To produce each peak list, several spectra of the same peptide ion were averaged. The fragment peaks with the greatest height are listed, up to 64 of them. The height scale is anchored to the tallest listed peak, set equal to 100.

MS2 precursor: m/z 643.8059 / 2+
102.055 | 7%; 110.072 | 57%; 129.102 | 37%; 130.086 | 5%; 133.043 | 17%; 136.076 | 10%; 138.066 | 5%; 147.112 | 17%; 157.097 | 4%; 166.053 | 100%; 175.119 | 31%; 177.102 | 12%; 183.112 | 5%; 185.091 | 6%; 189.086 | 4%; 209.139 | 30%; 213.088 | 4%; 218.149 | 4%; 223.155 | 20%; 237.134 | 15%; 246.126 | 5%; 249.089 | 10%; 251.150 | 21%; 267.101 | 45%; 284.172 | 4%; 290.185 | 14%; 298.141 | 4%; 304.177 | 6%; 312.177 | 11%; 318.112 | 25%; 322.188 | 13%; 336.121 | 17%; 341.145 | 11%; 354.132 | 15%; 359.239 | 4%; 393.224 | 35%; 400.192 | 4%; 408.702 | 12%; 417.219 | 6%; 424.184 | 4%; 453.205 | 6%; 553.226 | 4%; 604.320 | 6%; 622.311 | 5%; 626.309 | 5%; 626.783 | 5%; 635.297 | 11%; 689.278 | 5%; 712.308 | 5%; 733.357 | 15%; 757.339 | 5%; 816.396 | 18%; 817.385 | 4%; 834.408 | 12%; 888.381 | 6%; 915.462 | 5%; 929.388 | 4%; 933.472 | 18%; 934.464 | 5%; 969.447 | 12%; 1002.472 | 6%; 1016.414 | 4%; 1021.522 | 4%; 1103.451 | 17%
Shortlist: {"HIAAPNETVSTM(ox)": "99%"}
Calculated mass: 1285.5973 Da | Source protein: Beta-ketoacyl-[acyl-carrier-protein] synthase III (fabH, P0A6R0) | Stretches of unproven order: H1-I2, P5-N6
Peak labels: 166.053 y1 | 267.101 y2 | 354.132 y3 | 453.205 y4 | 251.150 b2 | 322.188 b3 | 393.224 b4 | 604.320 b6 | 733.357 b7 | 834.408 b8 | 933.472 b9 | 249.089 y2-18 | 336.121 y3-18 | 304.177 b3-18 | 816.396 b8-18 | 817.385 b8-17 | 408.702 b8-18^2 | 915.462 b9-18 | 223.155 a2 | 635.297 p-17^2 | 189.086 internal ST | 341.145 internal PNE | 102.055 imm(E) | 110.072 imm(H) | 934.464 b9 13C

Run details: The sample originates from Escherichia coli. Note that fragmentation was by HCD.